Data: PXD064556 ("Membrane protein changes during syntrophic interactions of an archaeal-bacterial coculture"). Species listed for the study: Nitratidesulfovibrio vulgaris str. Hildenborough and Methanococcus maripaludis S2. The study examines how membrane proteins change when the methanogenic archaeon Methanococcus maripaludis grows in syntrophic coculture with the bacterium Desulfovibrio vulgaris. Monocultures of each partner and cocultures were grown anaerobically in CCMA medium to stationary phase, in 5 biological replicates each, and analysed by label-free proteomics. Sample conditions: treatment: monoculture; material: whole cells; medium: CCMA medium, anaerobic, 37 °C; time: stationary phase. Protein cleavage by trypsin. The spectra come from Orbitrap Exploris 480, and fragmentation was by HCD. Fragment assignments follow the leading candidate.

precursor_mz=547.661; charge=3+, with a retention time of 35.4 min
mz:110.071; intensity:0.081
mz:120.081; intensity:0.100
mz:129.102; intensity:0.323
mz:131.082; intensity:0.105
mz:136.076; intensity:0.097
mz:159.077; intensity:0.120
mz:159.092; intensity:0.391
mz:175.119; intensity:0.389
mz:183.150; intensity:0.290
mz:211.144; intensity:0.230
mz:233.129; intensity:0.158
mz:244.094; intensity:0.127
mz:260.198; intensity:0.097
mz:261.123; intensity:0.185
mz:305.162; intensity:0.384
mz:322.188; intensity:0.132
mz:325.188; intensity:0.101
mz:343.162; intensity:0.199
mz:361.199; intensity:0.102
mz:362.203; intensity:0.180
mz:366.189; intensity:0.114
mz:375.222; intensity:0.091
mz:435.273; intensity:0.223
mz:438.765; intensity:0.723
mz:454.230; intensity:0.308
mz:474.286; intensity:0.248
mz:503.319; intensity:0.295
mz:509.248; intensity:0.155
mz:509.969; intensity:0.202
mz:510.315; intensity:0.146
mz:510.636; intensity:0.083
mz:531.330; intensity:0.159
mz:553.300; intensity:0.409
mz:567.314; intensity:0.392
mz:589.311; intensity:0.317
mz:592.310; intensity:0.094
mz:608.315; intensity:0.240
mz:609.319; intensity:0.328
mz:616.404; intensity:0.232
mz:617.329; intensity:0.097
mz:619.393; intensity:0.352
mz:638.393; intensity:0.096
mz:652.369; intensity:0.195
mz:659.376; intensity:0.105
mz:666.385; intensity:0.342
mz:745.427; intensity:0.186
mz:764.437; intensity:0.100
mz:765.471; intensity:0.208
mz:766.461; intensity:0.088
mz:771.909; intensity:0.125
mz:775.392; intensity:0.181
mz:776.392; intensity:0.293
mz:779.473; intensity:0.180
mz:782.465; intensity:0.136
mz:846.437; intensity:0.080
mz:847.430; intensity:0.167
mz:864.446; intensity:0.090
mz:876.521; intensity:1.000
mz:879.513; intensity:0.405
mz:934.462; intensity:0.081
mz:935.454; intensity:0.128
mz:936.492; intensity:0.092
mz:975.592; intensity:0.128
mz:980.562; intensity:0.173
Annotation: 136.08 is imm. Y, 183.15 is a2, 211.14 is b2, 260.20 is y2, 325.19 is int(PIN), 343.16 is int(NEV), 375.22 is y3, 438.77 is y7 2+, 454.23 is int(PINE), 503.32 is y4, 509.97 is y13 3+, 553.30 is int(PINEV), 567.31 is b5, 616.40 is y5, 617.33 is int(PYIKD), 638.39 is a6, 652.37 is int(PINEVV), 659.38 is y11 2+, 666.39 is b6, 745.43 is int(PYIKDK), 764.44 is y13 2+, 779.47 is y6, 876.52 is y7, 975.59 is y8
Top hit: IPINEVVPYIKDKL (very high, 99%)
Chemical formula: C78H129N17O21; Monoisotopic mass: 1639.9549 Da; Matched intensity: 45%; Source protein: Glycine--tRNA ligase (glyS, Q6M0Q7); Protein's organism: Methanococcus maripaludis; Neutral mass: 1639.961 Da; Order taken from the database: N4-E5, K13-L14
Another precursor seems to contribute: TGDDFKTPYAIIFR (3+), giving 159.08 is b2, 175.12 is y1, 322.19 is y2, 435.27 is y3, 619.39 is y5, 879.51 is y7, 980.56 is y8